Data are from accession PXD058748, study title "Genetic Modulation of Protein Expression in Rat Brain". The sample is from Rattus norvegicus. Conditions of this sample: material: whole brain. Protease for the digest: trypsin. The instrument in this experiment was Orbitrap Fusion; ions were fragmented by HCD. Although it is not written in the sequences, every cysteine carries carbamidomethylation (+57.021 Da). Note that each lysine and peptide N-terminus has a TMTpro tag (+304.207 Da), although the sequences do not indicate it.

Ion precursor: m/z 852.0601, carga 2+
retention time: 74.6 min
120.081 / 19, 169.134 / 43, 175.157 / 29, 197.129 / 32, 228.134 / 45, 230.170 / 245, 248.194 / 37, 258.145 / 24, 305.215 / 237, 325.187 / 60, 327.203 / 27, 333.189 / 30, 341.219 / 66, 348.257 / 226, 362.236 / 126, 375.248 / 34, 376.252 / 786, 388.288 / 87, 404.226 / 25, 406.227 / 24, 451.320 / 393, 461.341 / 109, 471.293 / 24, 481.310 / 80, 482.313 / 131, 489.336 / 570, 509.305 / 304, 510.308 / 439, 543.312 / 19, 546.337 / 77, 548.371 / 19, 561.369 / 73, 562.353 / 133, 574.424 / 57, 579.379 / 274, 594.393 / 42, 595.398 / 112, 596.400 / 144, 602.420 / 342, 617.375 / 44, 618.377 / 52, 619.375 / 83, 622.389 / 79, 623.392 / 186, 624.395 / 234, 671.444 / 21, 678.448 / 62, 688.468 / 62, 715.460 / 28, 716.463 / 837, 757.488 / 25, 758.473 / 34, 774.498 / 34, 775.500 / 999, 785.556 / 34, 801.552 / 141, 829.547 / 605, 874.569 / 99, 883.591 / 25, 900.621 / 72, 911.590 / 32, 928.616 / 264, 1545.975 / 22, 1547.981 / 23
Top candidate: ALLNLVPVQK, 99%
Molecular formula: C67[13C]14H141N15[15N]4O19; Monoisotopic mass: 1702.1002 Da; Explained intensity: 70%; Cleavages seen: 9 of 9; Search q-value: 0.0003; Residues whose order the peaks leave open: none
Annotated peaks:
451.320 → y(1)
579.379 → y(2)
678.448 → y(3)
775.500 → y(4)
874.569 → y(5)
376.252 → b(1)
489.336 → b(2)
602.420 → b(3)
716.463 → b(4)
829.547 → b(5)
928.616 → b(6)
561.369 → y(2)-H2O
562.353 → y(2)-NH3
757.488 → y(4)-H2O
758.473 → y(4)-NH3
911.590 → b(6)-NH3
348.257 → a(1)
461.341 → a(2)
574.424 → a(3)
688.468 → a(4)
801.552 → a(5)
900.621 → a(6)
169.134 → VP-CO internal
197.129 → VP internal
228.134 → LN internal
325.187 → PVQ internal
327.203 → NLV internal
341.219 → LLN internal
305.215 → tag ion